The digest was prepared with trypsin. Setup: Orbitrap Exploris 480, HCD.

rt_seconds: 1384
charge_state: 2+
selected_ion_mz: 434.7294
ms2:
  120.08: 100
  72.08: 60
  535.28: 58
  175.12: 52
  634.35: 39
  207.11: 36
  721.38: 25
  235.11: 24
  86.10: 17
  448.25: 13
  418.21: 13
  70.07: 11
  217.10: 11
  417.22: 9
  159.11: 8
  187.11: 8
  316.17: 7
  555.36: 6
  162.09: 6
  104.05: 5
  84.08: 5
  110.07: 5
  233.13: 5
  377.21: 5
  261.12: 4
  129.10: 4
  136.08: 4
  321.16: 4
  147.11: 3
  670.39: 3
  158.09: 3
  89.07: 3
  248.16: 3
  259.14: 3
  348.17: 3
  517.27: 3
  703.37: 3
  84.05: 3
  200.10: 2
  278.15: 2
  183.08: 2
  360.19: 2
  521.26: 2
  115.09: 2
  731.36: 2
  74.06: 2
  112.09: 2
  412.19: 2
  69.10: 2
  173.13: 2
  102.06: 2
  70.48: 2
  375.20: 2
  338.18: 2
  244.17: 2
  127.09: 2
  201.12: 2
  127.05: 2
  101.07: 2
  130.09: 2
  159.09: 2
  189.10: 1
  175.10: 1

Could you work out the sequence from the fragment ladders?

The neutral mass of the precursor (m/z 434.7294, 2+) is 867.444 Da.

y ions: C-terminus first, starting mass water plus a proton (19.018):
y1 175.12: +156.10 = R
y3 377.21: +202.09 = perhaps A + M, or C + V, or T + T (order unknown)
y4 448.25: +71.04 = A
y5 535.28: +87.03 = S
y6 634.35: +99.07 = V
y7 721.38: +87.03 = S
Whole peptide (MH+) minus the last y ion: 147.07 = F

Result: FSVSA{202.09}R, incomplete where a mass is shown.

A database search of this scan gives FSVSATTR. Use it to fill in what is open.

202.09 = TT (calculated 202.095)
Whole peptide: calculated 867.445 Da, measured 867.444.

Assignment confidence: 0.99
Labelled peaks: 72.08 is imm. V; 74.06 is imm. T; 112.09 is imm. R-NH3; 120.08 is imm. F; 158.09 is y1-NH3; 159.11 is int(SV-CO); 175.12 is y1; 187.11 is int(SV); 207.11 is a2; 217.10 is b2-H2O; 235.11 is b2; 259.14 is y2-NH3; 316.17 is b3-H2O; 360.19 is y3-NH3; 377.21 is y3; 448.25 is y4; 517.27 is y5-H2O; 535.28 is y5; 634.35 is y6; 703.37 is y7-H2O; 721.38 is y7